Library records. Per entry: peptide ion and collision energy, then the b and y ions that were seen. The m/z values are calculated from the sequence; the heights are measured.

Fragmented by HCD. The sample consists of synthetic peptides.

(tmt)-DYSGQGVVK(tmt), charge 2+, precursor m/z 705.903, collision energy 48
345.197 100 b1
376.276 49 y1
475.344 24 y2
508.260 21 b2
574.413 4 y3
595.292 15 b3
631.434 9 y4
652.314 13 b4
759.493 1 y5
780.373 17 b5
816.514 2 y6
837.394 27 b6
903.546 2 y7
936.462 6 b7

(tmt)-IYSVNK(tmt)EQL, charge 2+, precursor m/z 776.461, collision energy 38
343.254 100 b1
506.318 45 b2
582.363 24 b6^2
593.350 42 b3
646.884 66 b7^2
692.418 26 b4
710.914 43 b8^2
746.461 22 y4
806.461 17 b5
860.504 49 y5
959.572 13 y6
1046.604 29 y7
1209.668 69 y8

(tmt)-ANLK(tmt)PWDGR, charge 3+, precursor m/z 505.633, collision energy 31
175.119 4 y1
232.140 61 y2
301.207 2 b1
415.250 1 b2
443.300 21 b4^2
528.334 1 b3
550.824 1 y7^2
584.866 3 b6^2
607.846 2 y8^2
630.299 5 y5
642.379 100 b7^2
670.890 5 b8^2

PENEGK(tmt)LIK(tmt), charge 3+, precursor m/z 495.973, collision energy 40
227.103 45 b2
341.146 16 b3
376.276 100 y1
480.355 10 y4^2
489.360 42 y2
508.865 56 y5^2
573.387 20 y6^2
602.444 29 y3
630.408 58 y7^2
694.929 47 y8^2

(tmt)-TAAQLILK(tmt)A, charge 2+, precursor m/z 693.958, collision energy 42
331.218 74 b1
402.255 70 b2
447.313 60 y2
473.292 58 b3
560.397 55 y3
601.351 100 b4
649.434 11 b8^2
673.481 26 y4
714.435 74 b5
786.565 14 y5
827.519 41 b6
914.624 8 y6
940.603 16 b7
985.661 7 y7
1056.698 6 y8

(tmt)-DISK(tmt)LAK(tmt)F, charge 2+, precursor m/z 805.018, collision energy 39
166.086 5 y1
345.197 100 b1
451.789 6 b4^2
458.281 20 b2
523.344 25 y2
545.313 14 b3
594.381 25 y3
632.923 32 y7^2
707.465 13 y4
722.479 16 b7^2
902.571 23 b4
1015.655 16 b5
1086.692 12 b6
1151.755 11 y6

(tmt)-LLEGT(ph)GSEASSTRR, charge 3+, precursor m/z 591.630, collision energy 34
166.114 1 y2^2
175.119 55 y1
216.638 4 y3^2
260.154 7 y4^2
303.670 10 y5^2
339.188 86 y6^2
343.254 25 b1
403.709 11 y7^2
432.268 2 y3
447.225 10 y8^2
456.338 18 b2
475.736 100 y9^2
585.381 33 b3
594.754 3 y11^2
606.332 11 y5
642.402 12 b4
677.369 8 y6

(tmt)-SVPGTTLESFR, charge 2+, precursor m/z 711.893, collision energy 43
175.119 31 y1
317.202 100 b1
322.187 8 y2
409.219 25 y3
416.271 43 b2
504.261 1 y9^2
538.262 4 y4
570.345 6 b4
651.346 4 y5
671.393 9 b5
752.394 3 y6
772.440 14 b6
853.441 2 y7
885.524 2 b7
910.463 6 y8
1007.516 31 y9
1014.567 2 b8
1106.584 4 y10

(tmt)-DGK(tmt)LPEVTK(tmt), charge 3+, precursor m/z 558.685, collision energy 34
345.197 14 b1
376.276 12 y1
380.242 13 b3^2
401.747 3 y5^2
436.784 38 b4^2
477.323 16 y2
485.310 4 b5^2
549.832 34 b6^2
576.392 16 y3
599.366 10 b7^2
636.918 2 y7^2
649.890 6 b8^2
665.429 25 y8^2
705.434 5 y4
759.477 100 b3
802.487 27 y5
872.561 5 b4
915.571 4 y6
1098.656 1 b6